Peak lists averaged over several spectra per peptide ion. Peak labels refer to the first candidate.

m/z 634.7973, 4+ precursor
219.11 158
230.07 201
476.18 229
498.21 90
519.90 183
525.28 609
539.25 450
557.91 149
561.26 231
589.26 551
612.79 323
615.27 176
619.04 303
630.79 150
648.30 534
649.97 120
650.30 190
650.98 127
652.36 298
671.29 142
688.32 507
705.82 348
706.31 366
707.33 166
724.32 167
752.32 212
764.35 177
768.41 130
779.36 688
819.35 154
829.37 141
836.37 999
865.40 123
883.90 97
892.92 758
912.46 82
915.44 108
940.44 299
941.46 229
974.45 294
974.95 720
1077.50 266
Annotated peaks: y5 = 525.28 | y7 = 768.41 | y9 = 940.44 | y10 = 1077.50 | y10^2+ = 539.25 | y11^2+ = 612.79 | y12^2+ = 648.30 | y13^2+ = 705.82 | y14^2+ = 779.36 | y14^3+ = 519.90 | y15^2+ = 836.37 | y15^3+ = 557.91 | y16^2+ = 892.92 | y17^2+ = 974.45 | y17^3+ = 649.97 | b4 = 476.18 | b5 = 589.26 | b6 = 752.32 | b7 = 865.40 | b17^3+ = 671.29 | y16-H2O^2+ = 883.90 | b6-CH4SO = 688.32 | b8-CH4SO = 915.44 | a2 = 219.11 | a5 = 561.26 | a6 = 724.32 | internal N[+0.9840]N = 230.07 | y17^3+ M+1 = 650.30 | y13^2+ M+1 = 706.31
Best candidate: M[+15.9949]VN[+0.9840]NIYLNFDAFHGDKDHGGVR, 0.55; or M[+15.9949]VNN[+0.9840]IYLNFDAFHGDKDHGGVR, 0.45
The fragments leave the site open.

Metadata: The sample derives from Zea mays. Peptides were fragmented with CID.